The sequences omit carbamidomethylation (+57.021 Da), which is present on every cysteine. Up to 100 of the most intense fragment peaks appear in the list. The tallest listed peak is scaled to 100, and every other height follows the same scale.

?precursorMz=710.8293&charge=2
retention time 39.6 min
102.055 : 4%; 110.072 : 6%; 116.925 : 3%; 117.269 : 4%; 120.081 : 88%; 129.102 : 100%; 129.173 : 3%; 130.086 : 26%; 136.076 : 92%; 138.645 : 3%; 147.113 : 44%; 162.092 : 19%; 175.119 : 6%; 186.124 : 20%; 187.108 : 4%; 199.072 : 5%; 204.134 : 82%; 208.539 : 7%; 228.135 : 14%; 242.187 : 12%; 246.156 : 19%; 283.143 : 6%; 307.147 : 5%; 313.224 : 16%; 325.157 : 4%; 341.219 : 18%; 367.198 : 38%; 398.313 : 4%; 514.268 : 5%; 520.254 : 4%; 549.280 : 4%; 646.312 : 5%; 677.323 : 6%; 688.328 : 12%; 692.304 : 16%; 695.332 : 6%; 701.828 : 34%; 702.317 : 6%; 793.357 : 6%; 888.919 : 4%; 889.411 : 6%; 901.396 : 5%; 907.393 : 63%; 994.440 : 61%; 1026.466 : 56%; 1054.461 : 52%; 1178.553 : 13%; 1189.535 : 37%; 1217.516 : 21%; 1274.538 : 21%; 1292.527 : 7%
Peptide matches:
1) (+42.01)-SSFRGDTNFYGK	0.90
Modified residues: acetylation on the N-terminus; Chemical formula: C63H89N17O21; Matched intensity: 76%; Bond coverage: 8 of 11; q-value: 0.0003; Protein match: Methylmalonate-semialdehyde/malonate-semialdehyde dehydrogenase [acylating], mitochondrial (ALDH6A1, Q02252); Location: 489-500; Residues the ladder does not order: S2-R4, G5-D6
Peak labels:
| m/z | ion |
|---|---|
| 147.113 | y1 |
| 204.134 | y2 |
| 367.198 | y3 |
| 514.268 | y4 |
| 901.396 | y8 |
| 646.312 | y11(2+) |
| 520.254 | b4 |
| 692.304 | b6 |
| 793.357 | b7 |
| 907.393 | b8 |
| 1054.461 | b9 |
| 1217.516 | b10 |
| 1274.538 | b11 |
| 129.102 | y1-H2O |
| 130.086 | y1-NH3 |
| 186.124 | y2-H2O |
| 187.108 | y2-NH3 |
| 199.072 | b2-H2O |
| 102.055 | a1 |
| 1026.466 | a9 |
| 1189.535 | a10 |
| 701.828 | precursor-H2O(2+) |
| 702.317 | precursor-NH3(2+) |
| 120.081 | immonium F |
| 136.076 | immonium Y |

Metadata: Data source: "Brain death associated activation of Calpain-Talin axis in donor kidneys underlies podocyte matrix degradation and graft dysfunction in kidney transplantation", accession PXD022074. Species: Homo sapiens. Experimental condition: run type: fraction series; material: kidney cortex biopsy, pooled; fraction: gel slice 13. The proteins had been digested by trypsin. For these measurements the instrument was Q Exactive HF.